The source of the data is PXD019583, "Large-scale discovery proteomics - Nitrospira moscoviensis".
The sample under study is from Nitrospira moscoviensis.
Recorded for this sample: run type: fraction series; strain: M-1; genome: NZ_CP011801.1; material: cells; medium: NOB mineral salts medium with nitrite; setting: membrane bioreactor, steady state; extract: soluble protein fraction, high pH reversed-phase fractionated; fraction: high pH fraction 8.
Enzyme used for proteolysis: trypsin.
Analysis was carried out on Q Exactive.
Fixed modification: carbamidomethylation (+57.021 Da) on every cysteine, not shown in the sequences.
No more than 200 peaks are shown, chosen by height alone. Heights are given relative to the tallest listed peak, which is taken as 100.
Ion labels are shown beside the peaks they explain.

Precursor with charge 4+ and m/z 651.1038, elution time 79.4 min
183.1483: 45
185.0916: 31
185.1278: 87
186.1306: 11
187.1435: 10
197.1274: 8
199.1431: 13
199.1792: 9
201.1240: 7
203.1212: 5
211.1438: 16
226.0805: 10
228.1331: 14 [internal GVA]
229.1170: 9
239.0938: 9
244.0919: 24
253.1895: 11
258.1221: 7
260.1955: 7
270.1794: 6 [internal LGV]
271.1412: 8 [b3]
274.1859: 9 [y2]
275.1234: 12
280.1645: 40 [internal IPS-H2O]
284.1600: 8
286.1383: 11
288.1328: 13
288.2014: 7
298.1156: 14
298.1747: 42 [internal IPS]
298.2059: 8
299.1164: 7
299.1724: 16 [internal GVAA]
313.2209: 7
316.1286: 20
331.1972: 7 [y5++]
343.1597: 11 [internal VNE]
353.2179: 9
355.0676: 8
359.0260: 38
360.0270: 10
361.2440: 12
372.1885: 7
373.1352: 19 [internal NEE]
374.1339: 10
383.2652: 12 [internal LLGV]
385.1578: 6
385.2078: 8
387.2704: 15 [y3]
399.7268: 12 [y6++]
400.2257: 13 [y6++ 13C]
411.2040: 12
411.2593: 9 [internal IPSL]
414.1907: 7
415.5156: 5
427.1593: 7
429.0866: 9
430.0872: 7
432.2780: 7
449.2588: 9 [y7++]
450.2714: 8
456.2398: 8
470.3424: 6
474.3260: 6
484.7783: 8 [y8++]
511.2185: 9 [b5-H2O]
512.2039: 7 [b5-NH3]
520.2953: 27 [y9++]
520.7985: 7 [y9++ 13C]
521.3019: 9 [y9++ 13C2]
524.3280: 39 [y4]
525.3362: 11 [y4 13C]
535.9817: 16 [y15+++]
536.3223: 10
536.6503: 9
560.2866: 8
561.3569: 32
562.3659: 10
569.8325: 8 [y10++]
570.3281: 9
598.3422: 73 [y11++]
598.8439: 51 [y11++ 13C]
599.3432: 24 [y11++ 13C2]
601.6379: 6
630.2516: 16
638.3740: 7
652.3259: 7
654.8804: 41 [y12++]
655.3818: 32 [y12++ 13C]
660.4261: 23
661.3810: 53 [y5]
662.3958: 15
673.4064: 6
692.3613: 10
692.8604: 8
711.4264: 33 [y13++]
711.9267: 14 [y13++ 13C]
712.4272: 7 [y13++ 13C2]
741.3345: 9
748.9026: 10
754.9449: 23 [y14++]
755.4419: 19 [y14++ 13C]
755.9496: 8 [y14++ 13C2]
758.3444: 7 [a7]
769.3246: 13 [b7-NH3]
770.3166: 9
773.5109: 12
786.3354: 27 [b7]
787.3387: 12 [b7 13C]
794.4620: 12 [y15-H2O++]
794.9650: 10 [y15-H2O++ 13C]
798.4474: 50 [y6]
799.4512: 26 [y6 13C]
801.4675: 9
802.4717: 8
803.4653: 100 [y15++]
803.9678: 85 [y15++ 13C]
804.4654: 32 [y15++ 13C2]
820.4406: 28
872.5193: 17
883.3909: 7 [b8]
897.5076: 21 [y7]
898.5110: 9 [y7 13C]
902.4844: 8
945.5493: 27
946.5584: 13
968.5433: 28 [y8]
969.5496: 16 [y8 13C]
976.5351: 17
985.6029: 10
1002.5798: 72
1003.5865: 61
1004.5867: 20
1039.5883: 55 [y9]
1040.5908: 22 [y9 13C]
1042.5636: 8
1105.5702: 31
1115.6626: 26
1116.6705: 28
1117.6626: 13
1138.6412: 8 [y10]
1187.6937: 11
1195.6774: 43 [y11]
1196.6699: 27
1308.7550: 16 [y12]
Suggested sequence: GVNEEWAPIPSLLGVAAVHHHLVR, 99%
Chemical formula: C119H185N35O31
Intensity explained: 52%
Bond coverage: 17 of 23
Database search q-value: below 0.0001
Species: Nitrospira moscoviensis
Precursor neutral mass: 2600.386 Da